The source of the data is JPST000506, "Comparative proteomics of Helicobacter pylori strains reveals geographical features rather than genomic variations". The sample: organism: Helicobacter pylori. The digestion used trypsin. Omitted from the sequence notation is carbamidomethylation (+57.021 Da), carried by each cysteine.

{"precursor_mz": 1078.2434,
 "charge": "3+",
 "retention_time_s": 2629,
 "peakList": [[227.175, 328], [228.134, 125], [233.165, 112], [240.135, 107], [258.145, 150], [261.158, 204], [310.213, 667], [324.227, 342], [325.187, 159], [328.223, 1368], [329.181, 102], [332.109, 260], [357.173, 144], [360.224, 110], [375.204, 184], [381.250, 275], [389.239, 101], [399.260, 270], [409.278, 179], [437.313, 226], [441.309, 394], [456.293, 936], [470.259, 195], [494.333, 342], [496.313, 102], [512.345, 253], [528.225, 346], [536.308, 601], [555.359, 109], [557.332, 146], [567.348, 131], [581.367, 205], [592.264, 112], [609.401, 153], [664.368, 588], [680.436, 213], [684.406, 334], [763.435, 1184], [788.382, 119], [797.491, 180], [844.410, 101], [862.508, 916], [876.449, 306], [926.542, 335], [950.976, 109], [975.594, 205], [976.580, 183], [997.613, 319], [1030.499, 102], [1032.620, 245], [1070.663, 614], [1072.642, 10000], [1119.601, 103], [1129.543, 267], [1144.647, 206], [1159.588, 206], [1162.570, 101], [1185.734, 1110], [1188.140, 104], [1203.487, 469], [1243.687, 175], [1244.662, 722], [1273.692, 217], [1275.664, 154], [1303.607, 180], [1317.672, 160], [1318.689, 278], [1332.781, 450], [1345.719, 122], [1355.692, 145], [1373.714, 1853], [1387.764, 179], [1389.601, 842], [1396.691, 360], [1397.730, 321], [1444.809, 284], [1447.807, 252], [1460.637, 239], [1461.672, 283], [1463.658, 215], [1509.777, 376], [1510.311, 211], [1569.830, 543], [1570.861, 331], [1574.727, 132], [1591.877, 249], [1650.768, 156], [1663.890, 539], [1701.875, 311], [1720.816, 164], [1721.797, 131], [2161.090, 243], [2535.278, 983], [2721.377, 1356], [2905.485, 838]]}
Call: TIILASVCTEREPVSEDFLPLVVQFLEK
Match confidence: 50%
Close rivals: TLILASVCTEREPVSEDFLPLVVQFLEK (confidence 50%)
Neutral mass: 3231.708 Da
Labelled peaks for the leading candidate: 227.175 internal II; 228.134 internal VQ; 233.165 internal FL-CO; 258.145 y2-H2O; 261.158 internal FL; 310.213 b3-H2O; 324.227 internal LPL; 328.223 b3; 332.109 internal SED; 375.204 internal VQF; 389.239 y3; 409.278 internal PLVV; 441.309 b4; 494.333 b5-H2O; 512.345 b5; 536.308 y4; 581.367 b6-H2O; 664.368 y5; 680.436 b7-H2O; 684.406 internal PLVVQF; 763.435 y6; 862.508 y7; 950.976 b17 2+; 975.594 y8; 1072.642 y9; 1185.734 y10; 1188.140 y20 2+; 1244.662 b11; 1317.672 y22 2+; 1332.781 y11; 1345.719 a12; 1355.692 b12-H2O; 1373.714 b12; 1396.691 y24 2+; 1447.807 y12; 1509.777 y26 2+; 1569.830 b14; 1663.890 y14; 2161.090 b19; 2535.278 y21; 2721.377 y23; 2905.485 y25